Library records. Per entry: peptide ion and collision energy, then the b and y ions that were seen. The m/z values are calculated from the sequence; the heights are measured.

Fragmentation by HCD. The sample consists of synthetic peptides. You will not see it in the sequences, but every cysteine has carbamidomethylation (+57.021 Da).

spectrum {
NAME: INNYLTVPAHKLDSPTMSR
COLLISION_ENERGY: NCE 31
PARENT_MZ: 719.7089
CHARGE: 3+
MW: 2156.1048
# Mass;norm. int.;annotation
175.119;6.4;y1+
228.134;15.4;b2+
342.177;9.0;b3+
505.241;4.6;b4+
517.769;2.7;y9++
586.298;9.9;y10++
591.292;4.4;y5+
621.817;2.1;y11++
670.343;54.3;y12++
678.324;20.3;y6+
719.372;100.0;b6+
719.877;44.6;y13++
770.401;18.3;y14++
793.351;9.0;y7+
826.943;28.6;y15++
906.435;12.6;y8+
908.475;9.9;y16++
948.488;1.9;b17++
965.496;13.5;y17++
1022.518;4.3;y18++
1034.530;7.3;y9+
1171.589;2.7;y10+
1242.626;2.3;y11+
1339.679;18.9;y12+
}

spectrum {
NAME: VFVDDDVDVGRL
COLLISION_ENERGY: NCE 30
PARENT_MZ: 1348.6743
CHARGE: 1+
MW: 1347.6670
# Mass;norm. int.;annotation
247.144;10.0;b2+
288.203;4.2;y2+
345.224;10.7;y3+
444.293;100.0;y4+
559.320;6.2;y5+
658.388;44.3;y6+
691.293;8.1;b6+
773.415;32.8;y7+
888.442;22.0;y8+
905.389;6.8;b8+
1004.457;7.0;b9+
}

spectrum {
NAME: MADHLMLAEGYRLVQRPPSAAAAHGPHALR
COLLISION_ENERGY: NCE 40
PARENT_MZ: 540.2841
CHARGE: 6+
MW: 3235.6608
# Mass;norm. int.;annotation
175.119;62.3;y1+
203.085;4.2;b2+
248.653;40.6;y4++
263.149;8.9;y7+++
288.203;19.4;y2+
297.180;26.0;y5++
318.112;3.1;b3+
325.690;51.5;y6++
359.240;52.7;y3+
394.220;58.8;y7++
429.738;13.7;y8++
451.578;3.8;y14+++
455.171;24.9;b4+
465.257;10.4;y9++
496.299;39.3;y4+
500.775;7.5;y10++
536.294;4.9;y11++
546.297;2.7;y16+++
568.255;26.9;b5+
593.352;68.6;y5+
628.336;8.3;y13++
650.373;100.0;y6+
676.863;8.6;y14++
699.295;8.1;b6+
785.424;7.4;y22+++
787.432;19.2;y7+
809.104;6.5;y23+++
846.798;9.1;y24+++
858.469;6.2;y8+
890.478;4.5;y25+++
929.506;7.3;y9+
}

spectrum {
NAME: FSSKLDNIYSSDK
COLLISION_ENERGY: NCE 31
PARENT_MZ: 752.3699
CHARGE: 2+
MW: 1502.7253
# Mass;norm. int.;annotation
147.113;31.1;y1+
235.108;19.4;b2+
262.140;27.8;y2+
322.140;2.2;b3+
349.172;36.6;y3+
436.204;64.7;y4+
450.235;13.8;b4+
563.319;26.0;b5+
591.804;39.3;y10++
599.267;66.1;y5+
635.320;59.9;y11++
678.346;17.2;b6+
678.836;63.3;y12++
712.351;18.0;y6+
792.389;9.8;b7+
826.394;33.3;y7+
905.473;16.4;b8+
941.421;84.0;y8+
1054.505;100.0;y9+
1068.536;8.6;b9+
1155.568;3.1;b10+
1182.600;14.9;y10+
1269.632;19.6;y11+
1356.664;6.5;y12+
1357.627;8.9;b12+
}

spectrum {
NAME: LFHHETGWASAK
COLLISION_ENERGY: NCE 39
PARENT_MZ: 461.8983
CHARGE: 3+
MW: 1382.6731
# Mass;norm. int.;annotation
147.113;100.0;y1+
218.150;57.5;y2+
261.160;6.7;b2+
305.182;46.0;y3+
376.219;41.8;y4+
398.219;27.9;b3+
493.738;17.3;y9++
504.738;4.4;b8++
535.278;10.7;b4+
619.320;19.7;y6+
664.320;4.7;b5+
720.367;20.5;y7+
849.410;18.6;y8+
986.469;15.3;y9+
}

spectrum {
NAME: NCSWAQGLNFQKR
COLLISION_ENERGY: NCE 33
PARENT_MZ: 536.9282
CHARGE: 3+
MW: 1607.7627
# Mass;norm. int.;annotation
175.119;26.7;y1+
275.081;48.3;b2+
289.674;5.4;y4++
303.214;9.6;y2+
346.696;11.3;y5++
362.113;8.3;b3+
403.238;5.0;y6++
431.272;16.9;y3+
431.748;45.5;y7++
495.778;32.5;y8++
531.296;100.0;y9++
578.341;30.0;y4+
624.336;43.1;y10++
667.852;56.8;y11++
692.384;64.9;y5+
747.867;9.3;y12++
805.468;16.4;y6+
862.489;90.4;y7+
990.548;36.4;y8+
1061.585;36.6;y9+
}

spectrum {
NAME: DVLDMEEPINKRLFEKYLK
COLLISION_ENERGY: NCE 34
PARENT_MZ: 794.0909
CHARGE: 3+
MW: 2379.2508
# Mass;norm. int.;annotation
147.113;40.3;y1+
215.103;100.0;b2+
260.197;29.0;y2+
328.187;16.1;b3+
423.260;26.3;y3+
443.214;23.4;b4+
551.355;11.0;y4+
574.254;1.9;b5+
669.898;3.7;y10++
680.398;2.8;y5+
774.967;64.3;y12++
839.488;30.0;y13++
904.009;30.0;y14++
969.529;44.6;y15++
1027.043;48.0;y16++
1083.585;27.7;y17++
1096.651;4.5;y8+
1338.789;3.2;y10+
}

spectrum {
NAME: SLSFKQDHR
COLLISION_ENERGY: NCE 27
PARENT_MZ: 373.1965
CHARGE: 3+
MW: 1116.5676
# Mass;norm. int.;annotation
156.593;1.2;y2++
175.119;34.3;y1+
201.123;23.7;b2+
288.155;1.5;b3+
312.178;89.5;y2+
342.183;28.5;y5++
415.717;21.2;y6++
427.205;13.1;y3+
459.233;100.0;y7++
515.775;8.9;y8++
555.263;42.6;y4+
683.358;29.3;y5+
}

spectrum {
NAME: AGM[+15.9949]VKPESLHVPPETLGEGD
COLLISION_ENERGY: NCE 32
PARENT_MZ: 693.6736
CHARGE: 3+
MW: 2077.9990
# Mass;norm. int.;annotation
134.045;46.3;y1+
191.066;72.4;y2+
276.101;27.3;b3+
320.109;5.7;y3+
375.170;13.0;b4+
377.130;11.1;y4+
490.214;5.9;y5+
503.265;3.3;b5+
533.771;25.4;b10++
583.305;18.0;b11++
591.262;2.8;y6+
600.317;3.0;b6+
631.832;12.3;b12++
744.879;29.5;b14++
795.403;39.5;b15++
851.945;15.2;b16++
880.456;33.3;b17++
914.410;4.2;y9+
929.476;12.9;b9+
944.977;12.0;b18++
1066.535;14.9;b10+
1165.603;100.0;b11+
}

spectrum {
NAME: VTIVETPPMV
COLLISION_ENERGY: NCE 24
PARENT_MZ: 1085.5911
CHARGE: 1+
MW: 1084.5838
# Mass;norm. int.;annotation
314.207;0.9;b3+
346.180;0.9;y3+
413.276;0.8;b4+
443.232;100.0;y4+
542.318;1.4;b5+
544.280;13.4;y5+
643.366;5.5;b6+
673.323;1.9;y6+
740.419;2.3;b7+
772.391;0.8;y7+
968.512;2.9;b9+
}

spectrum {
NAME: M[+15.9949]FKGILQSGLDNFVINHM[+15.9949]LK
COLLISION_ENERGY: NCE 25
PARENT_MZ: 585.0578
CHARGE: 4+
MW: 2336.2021
# Mass;norm. int.;annotation
147.113;3.6;y1+
260.197;1.8;y2+
295.111;1.6;b2+
297.159;1.2;b5++
353.701;9.0;b6++
386.213;4.1;y6++
407.232;1.8;y3+
417.731;19.0;b7++
435.747;2.2;y7++
453.908;1.7;y11+++
461.247;6.3;b8++
480.228;2.7;b4+
501.926;8.8;y13+++
509.281;2.0;y8++
544.291;3.1;y4+
544.612;5.2;y14+++
566.303;11.6;y9++
582.307;4.5;y15+++
593.312;44.0;b5+
623.816;22.1;y10++
658.334;8.6;y5+
660.834;1.9;b12++
680.358;14.0;y11++
681.707;2.2;y18+++
706.396;28.2;b6+
708.869;38.7;y12++
734.369;3.4;b13++
752.385;100.0;y13++
771.418;12.8;y6+
816.414;17.4;y14++
834.454;4.8;b7+
870.487;8.8;y7+
}

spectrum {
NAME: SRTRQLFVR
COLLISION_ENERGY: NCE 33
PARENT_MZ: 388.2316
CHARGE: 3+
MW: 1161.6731
# Mass;norm. int.;annotation
175.119;100.0;y1+
244.140;7.7;b2+
251.148;11.5;b4++
274.187;15.7;y2+
315.178;3.6;b5++
371.720;11.6;b6++
409.753;7.7;y6++
421.256;49.0;y3+
445.254;23.4;b7++
460.277;31.9;y7++
501.289;5.4;b4+
534.340;16.3;y4+
662.398;8.8;y5+
}